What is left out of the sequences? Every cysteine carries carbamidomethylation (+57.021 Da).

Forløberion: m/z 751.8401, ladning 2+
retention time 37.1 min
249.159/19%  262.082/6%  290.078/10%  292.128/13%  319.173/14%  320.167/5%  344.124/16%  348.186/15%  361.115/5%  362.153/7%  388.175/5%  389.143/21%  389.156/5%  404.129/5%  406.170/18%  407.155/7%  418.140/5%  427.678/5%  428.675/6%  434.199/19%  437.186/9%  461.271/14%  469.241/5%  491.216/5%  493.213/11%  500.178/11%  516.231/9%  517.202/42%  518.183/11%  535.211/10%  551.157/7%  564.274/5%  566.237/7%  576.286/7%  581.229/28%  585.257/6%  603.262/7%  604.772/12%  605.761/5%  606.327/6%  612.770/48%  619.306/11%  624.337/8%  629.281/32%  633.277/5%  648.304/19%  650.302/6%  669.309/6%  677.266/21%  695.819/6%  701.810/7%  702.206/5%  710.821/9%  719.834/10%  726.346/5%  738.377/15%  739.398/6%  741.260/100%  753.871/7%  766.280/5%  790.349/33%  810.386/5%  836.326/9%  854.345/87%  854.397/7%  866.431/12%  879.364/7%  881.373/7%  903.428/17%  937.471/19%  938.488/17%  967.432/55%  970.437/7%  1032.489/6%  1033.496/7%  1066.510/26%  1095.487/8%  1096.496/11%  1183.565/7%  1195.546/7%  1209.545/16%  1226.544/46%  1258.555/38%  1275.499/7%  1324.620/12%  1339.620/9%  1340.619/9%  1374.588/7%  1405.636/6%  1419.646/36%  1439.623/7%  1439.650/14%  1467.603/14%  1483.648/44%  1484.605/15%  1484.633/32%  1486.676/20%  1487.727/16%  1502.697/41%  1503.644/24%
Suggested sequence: YICEAQNYISNK - 90%
Modifications: only the fixed ones; Elemental formula: C65H99N17O22S; Calculated monoisotopic mass: 1501.6871 Da; Precursor mass error: -14.3 ppm; Backbone bonds with an ion: 9 of 11; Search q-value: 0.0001; Neutral mass: 1501.666 Da
Ions assigned: y3 at 348.186 | y4 at 461.271 | y5 at 624.337 | y6 at 738.377 | y7 at 866.431 | y8 at 937.471 | y8++ at 469.241 | y9 at 1066.510 | y10 at 1226.544 | y11 at 1339.620 | b3 at 437.186 | b4 at 566.237 | b7 at 879.364 | y5-H2O at 606.327 | y10-H2O++ at 604.772 | a2 at 249.159 | p at 1502.697 | y11 isotope at 1340.619
Probably co-isolated: QDYQLLCM[+15.9949]DGSR (2+), giving y3 at 319.173 | b3 at 407.155 | y4 at 434.199 | b4 at 535.211 | y6 at 741.260 | y7 at 854.345 | y8 at 967.432 | y9 at 1095.487 | y10 at 1258.555

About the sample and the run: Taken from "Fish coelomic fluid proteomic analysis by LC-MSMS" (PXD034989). The protease used was trypsin. The measurements were made on timsTOF Pro.